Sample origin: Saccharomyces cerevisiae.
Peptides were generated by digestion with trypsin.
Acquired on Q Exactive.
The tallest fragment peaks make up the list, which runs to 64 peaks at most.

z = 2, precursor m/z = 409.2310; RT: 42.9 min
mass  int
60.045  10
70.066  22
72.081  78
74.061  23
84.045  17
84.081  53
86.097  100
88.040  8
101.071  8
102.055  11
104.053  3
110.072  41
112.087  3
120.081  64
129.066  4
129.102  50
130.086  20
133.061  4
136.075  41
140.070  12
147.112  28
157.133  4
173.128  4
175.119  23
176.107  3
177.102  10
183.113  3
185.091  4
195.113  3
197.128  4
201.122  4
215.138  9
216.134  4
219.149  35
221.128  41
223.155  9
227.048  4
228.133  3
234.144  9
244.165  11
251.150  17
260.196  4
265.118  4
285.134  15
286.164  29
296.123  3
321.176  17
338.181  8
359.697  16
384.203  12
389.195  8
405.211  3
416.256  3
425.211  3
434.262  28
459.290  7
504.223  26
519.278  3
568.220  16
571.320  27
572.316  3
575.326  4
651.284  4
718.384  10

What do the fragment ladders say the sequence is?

The precursor ion at m/z 409.2310 carries charge 2+, so its neutral mass is 816.447 Da.

y ladder (C-terminus first), start = water + proton (19.018):
y1 147.112: +128.094 = K
y2 234.144: +87.032 = S
y3 321.176: +87.032 = S
y4 434.262: +113.086 = L/I
y5 571.320: +137.058 = H
y6 718.384: +147.064 = F
From the end of the y ladder to the whole peptide (MH+): 99.07 = V

The peptide VFHLSSK is the match, with a theoretical mass of 816.449 Da. These steps cannot tell L from I.

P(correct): 0.99
Peak labels: 60.045 [immonium S] | 72.081 [immonium V] | 84.081 [immonium K-NH3] | 86.097 [immonium L/I] | 110.072 [immonium H] | 120.081 [immonium F] | 129.102 [y1-H2O] | 130.086 [y1-NH3] | 147.112 [y1] | 173.128 [internal LS-CO] | 183.113 [internal LS-H2O] | 201.122 [internal LS] | 216.134 [y2-H2O] | 219.149 [a2] | 223.155 [internal HL-CO] | 234.144 [y2] | 251.150 [internal HL] | 285.134 [internal FH] | 286.164 [y5 2+] | 321.176 [y3] | 338.181 [internal HLS] | 359.697 [y6 2+] | 384.203 [b3] | 425.211 [internal HLSS] | 434.262 [y4] | 571.320 [y5] | 718.384 [y6]